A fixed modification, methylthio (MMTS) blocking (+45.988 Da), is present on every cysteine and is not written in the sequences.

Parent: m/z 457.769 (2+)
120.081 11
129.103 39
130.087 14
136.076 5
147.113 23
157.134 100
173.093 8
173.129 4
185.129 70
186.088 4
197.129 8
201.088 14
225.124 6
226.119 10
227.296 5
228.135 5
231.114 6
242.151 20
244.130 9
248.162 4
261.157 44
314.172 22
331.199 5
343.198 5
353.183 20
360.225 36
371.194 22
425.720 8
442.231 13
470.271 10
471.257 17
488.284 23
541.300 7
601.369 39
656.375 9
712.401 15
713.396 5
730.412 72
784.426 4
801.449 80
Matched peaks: [(129.10, "y1-H2O"), (130.09, "y1-NH3"), (147.11, "y1"), (157.13, "a2"), (173.09, "internal AE-CO"), (185.13, "b2"), (201.09, "internal AE"), (228.14, "internal QV"), (242.15, "internal LQ"), (244.13, "y2-NH3"), (261.16, "y2"), (314.17, "b3"), (343.20, "y3-NH3"), (353.18, "internal ELQ-H2O"), (360.23, "y3"), (371.19, "internal ELQ"), (442.23, "internal AELQ"), (470.27, "y4-H2O"), (471.26, "y4-NH3"), (488.28, "y4"), (601.37, "y5"), (712.40, "y6-H2O"), (730.41, "y6"), (784.43, "y7-NH3"), (801.45, "y7")]
Sequence: LAELQVNK 99%
Elemental formula: C40H71N11O13
Intensity explained: 88%
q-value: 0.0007
Observed mass: 913.523 Da

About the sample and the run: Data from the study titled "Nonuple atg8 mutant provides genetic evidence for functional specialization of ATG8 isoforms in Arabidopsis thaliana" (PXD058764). Organism: Arabidopsis thaliana. Experimental condition: strain: Col-0; material: seedlings, 7-day-old; extract: streptavidin pull-down of biotinylated proteins, on-bead trypsin digest. Protease: trypsin. Mass spectrometer: Orbitrap Exploris 480. Fragmentation method: HCD.